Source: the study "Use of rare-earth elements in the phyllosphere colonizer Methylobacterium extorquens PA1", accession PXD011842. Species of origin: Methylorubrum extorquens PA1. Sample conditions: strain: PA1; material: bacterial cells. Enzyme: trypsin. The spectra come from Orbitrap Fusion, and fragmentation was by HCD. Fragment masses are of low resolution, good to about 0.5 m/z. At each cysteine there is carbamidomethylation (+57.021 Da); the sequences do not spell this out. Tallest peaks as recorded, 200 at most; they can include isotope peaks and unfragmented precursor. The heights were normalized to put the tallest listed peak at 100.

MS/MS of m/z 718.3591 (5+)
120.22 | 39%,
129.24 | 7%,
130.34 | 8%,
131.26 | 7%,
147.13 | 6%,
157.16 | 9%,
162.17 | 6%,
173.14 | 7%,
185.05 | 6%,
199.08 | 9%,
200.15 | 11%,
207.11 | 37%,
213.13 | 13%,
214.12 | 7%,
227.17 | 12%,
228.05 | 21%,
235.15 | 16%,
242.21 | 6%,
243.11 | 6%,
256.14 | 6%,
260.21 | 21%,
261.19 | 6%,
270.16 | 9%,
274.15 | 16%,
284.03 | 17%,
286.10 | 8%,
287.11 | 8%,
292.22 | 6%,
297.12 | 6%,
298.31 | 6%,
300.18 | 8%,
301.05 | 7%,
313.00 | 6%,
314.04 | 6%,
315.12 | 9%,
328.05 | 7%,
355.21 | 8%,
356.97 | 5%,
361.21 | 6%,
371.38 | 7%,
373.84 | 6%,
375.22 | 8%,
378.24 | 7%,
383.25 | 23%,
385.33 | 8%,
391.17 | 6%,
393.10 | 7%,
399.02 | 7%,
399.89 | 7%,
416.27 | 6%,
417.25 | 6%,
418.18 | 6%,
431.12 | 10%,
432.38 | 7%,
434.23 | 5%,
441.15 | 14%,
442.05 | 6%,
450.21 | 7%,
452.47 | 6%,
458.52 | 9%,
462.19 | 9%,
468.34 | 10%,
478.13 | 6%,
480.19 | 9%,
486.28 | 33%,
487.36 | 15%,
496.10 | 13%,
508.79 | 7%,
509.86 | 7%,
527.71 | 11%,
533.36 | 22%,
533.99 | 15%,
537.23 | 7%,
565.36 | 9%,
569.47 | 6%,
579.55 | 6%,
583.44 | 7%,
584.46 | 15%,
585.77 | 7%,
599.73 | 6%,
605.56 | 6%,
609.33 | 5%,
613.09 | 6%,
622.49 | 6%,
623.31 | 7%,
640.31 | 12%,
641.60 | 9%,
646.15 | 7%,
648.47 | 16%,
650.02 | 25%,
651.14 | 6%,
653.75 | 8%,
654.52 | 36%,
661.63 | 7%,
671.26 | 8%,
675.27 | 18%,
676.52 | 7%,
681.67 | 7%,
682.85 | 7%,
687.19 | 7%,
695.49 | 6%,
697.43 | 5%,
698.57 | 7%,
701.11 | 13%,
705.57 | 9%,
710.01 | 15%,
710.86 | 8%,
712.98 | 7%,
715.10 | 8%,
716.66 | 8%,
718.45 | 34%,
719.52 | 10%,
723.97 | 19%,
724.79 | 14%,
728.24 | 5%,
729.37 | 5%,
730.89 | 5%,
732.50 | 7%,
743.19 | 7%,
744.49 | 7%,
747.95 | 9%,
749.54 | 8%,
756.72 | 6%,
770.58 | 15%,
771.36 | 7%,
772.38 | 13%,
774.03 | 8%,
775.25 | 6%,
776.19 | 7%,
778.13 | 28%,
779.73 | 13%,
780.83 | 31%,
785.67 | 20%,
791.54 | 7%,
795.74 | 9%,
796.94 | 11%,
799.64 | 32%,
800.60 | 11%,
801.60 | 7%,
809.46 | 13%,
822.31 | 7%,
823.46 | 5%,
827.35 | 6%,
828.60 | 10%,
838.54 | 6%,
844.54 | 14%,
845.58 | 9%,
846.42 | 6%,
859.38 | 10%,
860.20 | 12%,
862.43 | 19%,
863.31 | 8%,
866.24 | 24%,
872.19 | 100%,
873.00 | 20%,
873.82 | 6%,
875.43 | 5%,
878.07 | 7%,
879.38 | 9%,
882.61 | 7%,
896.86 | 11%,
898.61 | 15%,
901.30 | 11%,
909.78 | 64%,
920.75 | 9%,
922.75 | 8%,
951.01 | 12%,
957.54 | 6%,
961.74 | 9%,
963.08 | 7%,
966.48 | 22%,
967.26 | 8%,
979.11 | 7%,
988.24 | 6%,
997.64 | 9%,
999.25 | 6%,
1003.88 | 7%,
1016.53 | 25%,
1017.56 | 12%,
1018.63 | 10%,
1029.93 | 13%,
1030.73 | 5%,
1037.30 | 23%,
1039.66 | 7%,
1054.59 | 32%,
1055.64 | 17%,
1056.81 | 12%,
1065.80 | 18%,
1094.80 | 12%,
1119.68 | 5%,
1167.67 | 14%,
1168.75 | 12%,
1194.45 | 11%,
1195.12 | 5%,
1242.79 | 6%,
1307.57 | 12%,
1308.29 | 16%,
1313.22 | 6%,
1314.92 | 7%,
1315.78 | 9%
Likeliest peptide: FSGTSPDGLLPETVEHEGHPWFIGVQFHPELK (confidence 99%)
Mods: none
Formula: C167H239N41O48
Precursor error: +1.9 ppm
Matched intensity: 26%
Organism: Methylorubrum extorquens
Measured neutral mass: 3586.759 Da
Order taken from the database: F1-S2, P6-L9, P11-E12, T13-H19, P20-F22, P29-E30
Marked peaks: 120.22 -> imm. F, 147.13 -> y1, 207.11 -> a2, 235.15 -> b2, 260.21 -> y2, 274.15 -> b3-H2O, 292.22 -> b3, 375.22 -> b4-H2O or b8++, 393.10 -> b4, 462.19 -> b5-H2O, 468.34 -> y4-H2O, 480.19 -> b5, 486.28 -> y4, 487.36 -> y4 iso1, 623.31 -> y5, 715.10 -> precursor-H2O^5, 770.58 -> y6, 799.64 -> y13++, 862.43 -> b9, 863.31 -> b9 iso1, 872.19 -> y22+++, 898.61 -> y7, 909.78 -> y23+++, 997.64 -> y8, 1054.59 -> y9, 1055.64 -> y9 iso1, 1167.67 -> y10, 1168.75 -> y10 iso1, 1194.45 -> y20++